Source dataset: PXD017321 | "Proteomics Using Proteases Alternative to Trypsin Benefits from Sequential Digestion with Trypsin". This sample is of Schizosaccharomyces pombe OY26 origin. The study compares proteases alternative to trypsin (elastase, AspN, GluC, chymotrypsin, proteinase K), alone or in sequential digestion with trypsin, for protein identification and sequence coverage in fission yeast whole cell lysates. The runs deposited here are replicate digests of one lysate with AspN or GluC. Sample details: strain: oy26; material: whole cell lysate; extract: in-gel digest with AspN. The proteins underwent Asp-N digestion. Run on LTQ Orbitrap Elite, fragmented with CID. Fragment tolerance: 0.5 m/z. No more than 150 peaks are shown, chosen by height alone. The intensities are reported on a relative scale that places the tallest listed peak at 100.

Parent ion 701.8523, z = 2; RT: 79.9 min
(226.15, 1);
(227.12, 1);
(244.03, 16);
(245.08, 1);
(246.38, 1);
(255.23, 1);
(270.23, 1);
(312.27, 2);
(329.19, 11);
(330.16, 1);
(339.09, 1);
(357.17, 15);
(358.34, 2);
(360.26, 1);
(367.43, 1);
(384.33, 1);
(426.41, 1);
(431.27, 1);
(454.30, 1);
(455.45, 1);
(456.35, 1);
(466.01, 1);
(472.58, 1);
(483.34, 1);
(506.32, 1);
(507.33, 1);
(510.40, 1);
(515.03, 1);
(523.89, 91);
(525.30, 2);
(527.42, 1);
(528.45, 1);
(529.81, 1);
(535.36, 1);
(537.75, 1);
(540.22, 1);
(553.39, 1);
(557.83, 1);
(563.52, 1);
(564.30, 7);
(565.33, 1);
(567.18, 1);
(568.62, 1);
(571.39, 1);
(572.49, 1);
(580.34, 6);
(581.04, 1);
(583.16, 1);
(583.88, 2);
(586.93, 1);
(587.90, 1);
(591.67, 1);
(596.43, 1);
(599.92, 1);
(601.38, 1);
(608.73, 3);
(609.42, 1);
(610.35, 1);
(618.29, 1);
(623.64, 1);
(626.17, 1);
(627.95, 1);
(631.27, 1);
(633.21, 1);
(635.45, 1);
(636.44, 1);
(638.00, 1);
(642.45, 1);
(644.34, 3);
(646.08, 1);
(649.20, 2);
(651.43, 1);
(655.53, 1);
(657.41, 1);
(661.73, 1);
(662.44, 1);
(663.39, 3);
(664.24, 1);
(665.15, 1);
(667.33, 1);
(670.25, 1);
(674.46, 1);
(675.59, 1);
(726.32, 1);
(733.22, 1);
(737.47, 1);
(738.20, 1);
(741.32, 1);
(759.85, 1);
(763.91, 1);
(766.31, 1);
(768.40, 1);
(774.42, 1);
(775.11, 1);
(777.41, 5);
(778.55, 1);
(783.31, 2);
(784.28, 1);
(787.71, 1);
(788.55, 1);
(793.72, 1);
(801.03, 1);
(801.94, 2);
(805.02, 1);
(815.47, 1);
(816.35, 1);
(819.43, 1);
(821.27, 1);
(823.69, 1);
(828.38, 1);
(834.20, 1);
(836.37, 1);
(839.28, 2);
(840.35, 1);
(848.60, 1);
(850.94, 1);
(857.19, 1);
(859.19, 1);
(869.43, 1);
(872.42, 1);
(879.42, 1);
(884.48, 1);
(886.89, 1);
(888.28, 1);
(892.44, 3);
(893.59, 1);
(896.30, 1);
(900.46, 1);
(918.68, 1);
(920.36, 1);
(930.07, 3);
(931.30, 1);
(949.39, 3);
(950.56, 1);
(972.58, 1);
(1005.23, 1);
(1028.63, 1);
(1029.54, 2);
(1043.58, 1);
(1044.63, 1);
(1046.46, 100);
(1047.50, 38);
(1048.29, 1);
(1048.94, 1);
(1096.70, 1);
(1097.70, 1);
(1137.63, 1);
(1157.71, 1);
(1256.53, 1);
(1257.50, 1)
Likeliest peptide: DAGLPGDNVGFNVK [99%]
Explained intensity: 76%
Bonds covered: 9 of 13
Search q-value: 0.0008
Precursor neutral mass: 1401.690 Da
Specificity: one end was not made by the enzyme
Order taken from the database: G10-K14
Labelled peaks: 244.03 [b3]; 329.19 [a4]; 357.17 [b4]; 358.34 [b4 isotope]; 523.89 [y10^2+]; 564.30 [y5]; 565.33 [y5 isotope]; 580.34 [y11^2+]; 608.73 [y12^2+]; 644.34 [y13^2+]; 663.39 [y6]; 664.24 [y6 isotope]; 777.41 [y7]; 778.55 [y7 isotope]; 892.44 [y8]; 893.59 [y8 isotope]; 949.39 [y9]; 950.56 [y9 isotope]; 1046.46 [y10]; 1047.50 [y10 isotope]